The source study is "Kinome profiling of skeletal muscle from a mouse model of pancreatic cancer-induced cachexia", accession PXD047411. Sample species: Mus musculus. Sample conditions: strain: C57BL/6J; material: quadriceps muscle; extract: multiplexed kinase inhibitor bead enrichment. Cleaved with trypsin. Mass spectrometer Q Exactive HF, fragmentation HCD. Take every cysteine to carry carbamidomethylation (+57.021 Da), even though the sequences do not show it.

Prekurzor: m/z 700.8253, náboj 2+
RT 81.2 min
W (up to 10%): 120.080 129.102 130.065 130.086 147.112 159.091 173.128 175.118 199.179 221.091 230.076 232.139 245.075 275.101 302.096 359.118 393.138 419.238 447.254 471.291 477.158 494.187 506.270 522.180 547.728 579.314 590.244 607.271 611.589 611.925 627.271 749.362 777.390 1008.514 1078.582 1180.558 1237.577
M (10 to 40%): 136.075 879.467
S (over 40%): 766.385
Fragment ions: 175.12 = y1, 419.24 = y3, 506.27 = y4, 766.39 = y6, 879.47 = y7, 1008.51 = y8, 1180.56 = y10, 1237.58 = y11, 221.09 = b2, 393.14 = b4, 522.18 = b5, 749.36 = y6-NH3, 494.19 = a5, 230.08 = int(GGD), 245.08 = int(DE), 302.10 = int(GDE), 359.12 = int(GGDE), 120.08 = immonium F, 136.08 = immonium Y
Candidate peptides: {"YGGDEIPYSPFR": 0.99}
Modified residues: none
Mass error: -3.4 ppm
Explained intensity: 70%
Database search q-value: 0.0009
Taxon: Mus musculus
Stretches of unproven order: G3-D4, P7-Y8, P10-F11